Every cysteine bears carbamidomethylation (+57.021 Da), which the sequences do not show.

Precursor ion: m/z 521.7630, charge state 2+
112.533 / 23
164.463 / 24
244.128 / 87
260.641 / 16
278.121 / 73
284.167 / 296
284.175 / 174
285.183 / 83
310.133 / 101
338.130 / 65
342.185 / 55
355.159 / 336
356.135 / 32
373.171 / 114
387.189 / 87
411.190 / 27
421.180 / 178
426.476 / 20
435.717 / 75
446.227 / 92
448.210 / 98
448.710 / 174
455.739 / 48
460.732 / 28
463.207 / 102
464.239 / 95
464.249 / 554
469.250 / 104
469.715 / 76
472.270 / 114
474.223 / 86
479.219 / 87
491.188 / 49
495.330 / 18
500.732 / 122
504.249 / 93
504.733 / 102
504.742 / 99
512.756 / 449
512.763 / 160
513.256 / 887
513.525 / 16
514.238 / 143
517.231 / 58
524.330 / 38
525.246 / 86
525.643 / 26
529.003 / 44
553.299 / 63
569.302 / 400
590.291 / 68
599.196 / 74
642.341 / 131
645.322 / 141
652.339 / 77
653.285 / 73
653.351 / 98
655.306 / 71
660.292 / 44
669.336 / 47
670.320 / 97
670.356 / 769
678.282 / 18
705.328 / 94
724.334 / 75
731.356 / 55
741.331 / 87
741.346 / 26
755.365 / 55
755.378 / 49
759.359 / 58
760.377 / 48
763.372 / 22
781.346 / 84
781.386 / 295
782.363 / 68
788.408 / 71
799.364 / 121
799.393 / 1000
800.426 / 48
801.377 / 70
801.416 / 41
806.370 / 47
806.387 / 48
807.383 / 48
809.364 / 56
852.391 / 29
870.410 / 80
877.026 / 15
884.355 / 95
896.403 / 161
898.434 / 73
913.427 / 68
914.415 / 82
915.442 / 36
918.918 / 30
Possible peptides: {"DKETGEVHK": 0.99}
PTMs: none
Precursor mass error: +2.3 ppm
Bond coverage: 7 of 8
Organism: Candidatus Lokiarchaeum
Observed mass: 1041.511 Da
Residues whose order the peaks leave open: G5-E6
Peak assignments:
284.175 y2
569.302 y5
670.356 y6
799.393 y7
464.249 y8²⁺
244.128 b2
373.171 b3
474.223 b4
660.292 b6
759.359 b7
896.403 b8
448.710 b8²⁺
652.339 y6-H2O
781.386 y7-H2O
782.363 y7-NH3
455.739 y8-NH3²⁺
355.159 b3-H2O
741.346 b7-H2O
446.227 a4
731.356 a7
512.756 prec-H2O²⁺
513.256 prec-NH3²⁺
387.189 int(TGEV)

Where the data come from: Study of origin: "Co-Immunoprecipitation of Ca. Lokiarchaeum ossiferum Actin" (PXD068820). Sample species: Candidatus Lokiarchaeum ossiferum. The sample: material: formaldehyde-crosslinked cell lysate; treatment: IgG beads (control); extract: immunoprecipitation, on-bead digest. The protease used was trypsin. Mass spectrometer used: timsTOF HT.